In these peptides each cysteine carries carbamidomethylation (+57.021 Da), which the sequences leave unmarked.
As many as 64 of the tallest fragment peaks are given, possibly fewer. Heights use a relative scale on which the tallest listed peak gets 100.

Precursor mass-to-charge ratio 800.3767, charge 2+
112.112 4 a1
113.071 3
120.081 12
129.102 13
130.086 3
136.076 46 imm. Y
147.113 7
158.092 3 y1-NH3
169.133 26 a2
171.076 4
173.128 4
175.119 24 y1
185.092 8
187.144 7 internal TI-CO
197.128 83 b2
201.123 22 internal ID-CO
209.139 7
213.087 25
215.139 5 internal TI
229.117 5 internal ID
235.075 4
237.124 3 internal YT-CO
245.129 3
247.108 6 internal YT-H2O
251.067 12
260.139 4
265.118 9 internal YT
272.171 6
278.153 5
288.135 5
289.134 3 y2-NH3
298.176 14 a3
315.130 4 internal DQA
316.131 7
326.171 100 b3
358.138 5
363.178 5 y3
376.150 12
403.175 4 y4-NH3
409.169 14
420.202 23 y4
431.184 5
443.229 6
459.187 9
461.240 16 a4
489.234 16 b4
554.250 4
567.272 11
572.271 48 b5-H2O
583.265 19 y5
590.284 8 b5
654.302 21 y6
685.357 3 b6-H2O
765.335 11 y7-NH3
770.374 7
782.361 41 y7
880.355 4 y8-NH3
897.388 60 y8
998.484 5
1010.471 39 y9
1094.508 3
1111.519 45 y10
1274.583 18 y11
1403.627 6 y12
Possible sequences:
1) (+26)-LGEYTIDQAYGGMR: 0.90
Modifications: an acetaldehyde adduct on the N-terminus
Matched intensity: 78%
Backbone bonds with an ion: 11 of 13
Precursor neutral mass: 1598.739 Da
Residues whose order the peaks leave open: L1-G2, G12-M13

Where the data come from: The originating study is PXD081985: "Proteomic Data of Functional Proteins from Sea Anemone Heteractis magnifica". Sample conditions: organism: Heteractis magnifica; material: tentacle tissue. The proteins had been digested by trypsin. Instrument: Q Exactive (fragmentation by HCD).